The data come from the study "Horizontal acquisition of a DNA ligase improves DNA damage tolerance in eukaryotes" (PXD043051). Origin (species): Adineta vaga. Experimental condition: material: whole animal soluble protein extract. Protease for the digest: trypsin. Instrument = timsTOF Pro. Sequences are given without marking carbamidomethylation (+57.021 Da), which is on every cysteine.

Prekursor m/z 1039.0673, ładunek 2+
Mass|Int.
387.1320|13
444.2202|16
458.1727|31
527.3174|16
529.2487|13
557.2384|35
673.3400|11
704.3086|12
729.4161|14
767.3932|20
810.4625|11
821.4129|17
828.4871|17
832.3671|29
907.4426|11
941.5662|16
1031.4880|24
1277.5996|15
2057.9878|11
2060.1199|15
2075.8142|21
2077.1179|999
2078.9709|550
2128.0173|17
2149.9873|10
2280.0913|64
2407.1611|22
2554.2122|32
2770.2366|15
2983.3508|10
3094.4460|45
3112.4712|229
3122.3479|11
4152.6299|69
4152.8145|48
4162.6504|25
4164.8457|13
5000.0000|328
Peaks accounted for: 444.22 (y4), 821.41 (y7 +YTL), 527.32 (b5), 729.42 (b7 +TT), 828.49 (b8 +V), 941.57 (b9 +L), 767.39 (y14-NH3(2+)), 810.46 (b8-H2O), 2077.12 (precursor)
Proposed peptides:
  KLAVDTTVLVESYTLPDGR [0.90]
Mods: none | Molecular formula: C92H153N23O31 | Calculated mass: 2076.1103 Da | Precursor error: +4.7 ppm | Bonds covered: 6 of 18 | Observed mass: 2076.120 Da